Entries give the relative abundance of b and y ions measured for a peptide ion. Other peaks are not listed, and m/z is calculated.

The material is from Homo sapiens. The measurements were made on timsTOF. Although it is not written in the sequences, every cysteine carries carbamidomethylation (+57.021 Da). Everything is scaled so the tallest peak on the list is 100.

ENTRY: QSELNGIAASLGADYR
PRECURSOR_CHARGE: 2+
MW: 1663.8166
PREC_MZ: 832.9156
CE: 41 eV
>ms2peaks
345.14[89] b3
581.27[85] y5
852.42[100] y8
923.46[54] y9
1036.54[33] y10
1093.56[58] y11
1207.61[79] y12
1212.62[75] b13

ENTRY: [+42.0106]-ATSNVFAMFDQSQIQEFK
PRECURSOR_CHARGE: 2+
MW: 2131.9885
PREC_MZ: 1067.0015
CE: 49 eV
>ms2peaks
423.22[69] y3
551.28[62] y4
664.37[100] y5
792.43[82] y6
879.46[78] y7
1122.54[24] y9
1269.61[26] y10
1469.64[72] b13

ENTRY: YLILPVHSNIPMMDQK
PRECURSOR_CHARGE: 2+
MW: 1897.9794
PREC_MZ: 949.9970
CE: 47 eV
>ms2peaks
275.17[35] y2
277.15[100] b2
390.24[80] b3
600.38[46] b5
699.44[39] b6
749.33[48] y6
836.50[22] b7
1037.58[26] b9
1150.66[28] b10
1200.55[81] y10
1396.67[46] y12